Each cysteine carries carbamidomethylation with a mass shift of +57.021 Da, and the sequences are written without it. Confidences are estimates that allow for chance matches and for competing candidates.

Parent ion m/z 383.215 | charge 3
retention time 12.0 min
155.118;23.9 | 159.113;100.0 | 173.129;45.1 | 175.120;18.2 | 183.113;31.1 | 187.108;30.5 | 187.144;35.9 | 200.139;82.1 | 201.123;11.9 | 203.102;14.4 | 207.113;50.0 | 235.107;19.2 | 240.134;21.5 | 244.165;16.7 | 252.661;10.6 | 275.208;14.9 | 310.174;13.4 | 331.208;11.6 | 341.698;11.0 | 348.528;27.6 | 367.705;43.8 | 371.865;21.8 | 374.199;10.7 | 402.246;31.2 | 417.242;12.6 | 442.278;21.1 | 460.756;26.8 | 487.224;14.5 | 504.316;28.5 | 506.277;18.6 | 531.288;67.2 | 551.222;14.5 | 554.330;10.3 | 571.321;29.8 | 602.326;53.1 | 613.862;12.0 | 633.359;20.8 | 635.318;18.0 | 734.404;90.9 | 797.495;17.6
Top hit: NISVTETQKK [secure, 99%]
PTMs: none
Theoretical neutral mass: 1146.6245 Da
Cleavages seen: 6 of 9
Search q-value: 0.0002
Protein: Uncharacterized protein At2g34160-like (LOC104222383, A0A1U7VVT8)
Precursor neutral mass: 1146.623 Da
Fragment matches:
m/z 734.404: y6
m/z 200.139: a2
m/z 367.705: y6^2
m/z 504.316: y4
m/z 460.756: y8^2
m/z 633.359: y5
m/z 275.208: y2
m/z 417.242: y7^2
m/z 252.661: y4^2

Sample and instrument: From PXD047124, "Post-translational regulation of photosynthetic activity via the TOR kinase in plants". Sample origin: Nicotiana benthamiana. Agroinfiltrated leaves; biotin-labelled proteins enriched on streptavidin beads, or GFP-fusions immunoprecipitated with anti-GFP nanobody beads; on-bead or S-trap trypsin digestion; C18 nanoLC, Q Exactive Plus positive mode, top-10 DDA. The sample: material: leaf; treatment: AZD-8055 (TOR inhibitor); dose: 10 µM. The digest was prepared with trypsin. Fragmentation type: HCD.